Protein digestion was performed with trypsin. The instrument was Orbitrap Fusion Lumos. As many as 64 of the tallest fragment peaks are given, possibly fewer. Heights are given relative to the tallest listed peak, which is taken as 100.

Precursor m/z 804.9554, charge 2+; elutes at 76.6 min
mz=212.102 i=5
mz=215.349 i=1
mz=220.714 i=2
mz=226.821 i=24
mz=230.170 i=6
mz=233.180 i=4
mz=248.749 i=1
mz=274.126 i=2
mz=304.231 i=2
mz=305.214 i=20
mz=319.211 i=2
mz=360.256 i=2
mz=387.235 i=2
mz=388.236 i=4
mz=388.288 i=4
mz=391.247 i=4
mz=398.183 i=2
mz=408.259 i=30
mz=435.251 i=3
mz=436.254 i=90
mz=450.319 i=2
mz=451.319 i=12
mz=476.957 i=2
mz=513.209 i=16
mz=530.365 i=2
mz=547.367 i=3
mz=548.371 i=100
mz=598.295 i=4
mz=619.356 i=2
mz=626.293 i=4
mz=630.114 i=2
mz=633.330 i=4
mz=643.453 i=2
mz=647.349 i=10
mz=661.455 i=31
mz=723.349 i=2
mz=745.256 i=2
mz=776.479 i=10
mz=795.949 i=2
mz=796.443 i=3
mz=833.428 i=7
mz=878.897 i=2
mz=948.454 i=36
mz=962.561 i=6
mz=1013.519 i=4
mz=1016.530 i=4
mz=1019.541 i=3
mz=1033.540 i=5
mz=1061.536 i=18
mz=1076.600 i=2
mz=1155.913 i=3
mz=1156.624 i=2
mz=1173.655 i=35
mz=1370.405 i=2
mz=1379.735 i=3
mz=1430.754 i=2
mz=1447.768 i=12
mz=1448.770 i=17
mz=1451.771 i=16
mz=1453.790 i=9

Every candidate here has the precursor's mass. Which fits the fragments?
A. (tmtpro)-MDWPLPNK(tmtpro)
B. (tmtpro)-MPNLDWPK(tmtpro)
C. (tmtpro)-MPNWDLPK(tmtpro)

C, i.e. (tmtpro)-MPNWDLPK(tmtpro). Looking at matched b and y ions, we get 3 for A, 8 for B and 12 for C.

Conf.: 0.99
Explained peaks: {"212.102": "internal PN", "305.214": "whole tag", "398.183": "internal PNW", "408.259": "a1", "436.254": "b1", "451.319": "y1", "513.209": "internal PNWD", "548.371": "y2", "619.356": "a3", "626.293": "internal PNWDL", "647.349": "b3", "661.455": "y3", "723.349": "internal PNWDLP", "776.479": "y4", "795.949": "prec-H2O²⁺", "796.443": "prec-NH3²⁺", "833.428": "b4", "948.454": "b5", "962.561": "y5", "1033.540": "a6", "1061.536": "b6", "1076.600": "y6", "1156.624": "y7-NH3", "1173.655": "y7"}